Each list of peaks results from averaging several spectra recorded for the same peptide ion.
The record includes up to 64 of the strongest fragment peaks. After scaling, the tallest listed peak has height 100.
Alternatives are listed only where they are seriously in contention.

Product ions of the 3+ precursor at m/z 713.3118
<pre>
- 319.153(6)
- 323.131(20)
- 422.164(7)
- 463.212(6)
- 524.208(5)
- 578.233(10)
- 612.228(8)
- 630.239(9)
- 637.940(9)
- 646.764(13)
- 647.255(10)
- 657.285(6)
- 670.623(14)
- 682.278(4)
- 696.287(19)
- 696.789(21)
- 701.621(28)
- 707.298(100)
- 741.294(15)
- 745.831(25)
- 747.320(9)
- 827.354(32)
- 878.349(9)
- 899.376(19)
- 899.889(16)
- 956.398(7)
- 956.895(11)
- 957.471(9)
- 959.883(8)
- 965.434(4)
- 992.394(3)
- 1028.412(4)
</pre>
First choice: EPNGSYVVHYNHYDGSN[Deamidated]GK
Est. probability: 99%
Mods: deamidation on N17
Molecular formula: C93H128N26O33
Monoisotopic mass: 2136.9137 Da
Explained intensity: 80%
Cleavages seen: 12 of 18
Order taken from the database: E1-P2, G4-S5, H9-Y10, G15-S16, N17-K19
Explained peaks: 319.15 y3 | 323.13 b3-H2O | 422.16 int. NGSY | 463.21 y5 | 578.23 y6 | 630.24 b6-H2O | 637.94 y17^3 | 646.76 y11^2 | 696.29 y12^2 | 696.79 y12^2 iso1 | 707.30 parent-H2O^3 | 741.29 y7 | 745.83 y13^2 | 747.32 b7 | 827.35 y14^2 | 878.35 y8 | 899.38 y16^2 | 899.89 y16^2 iso1 | 956.40 y17^2 | 956.90 y17^2 iso1 | 965.43 b9-H2O | 992.39 y9

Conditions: The sample under study is from Zea mays. Fragmentation technique: CID.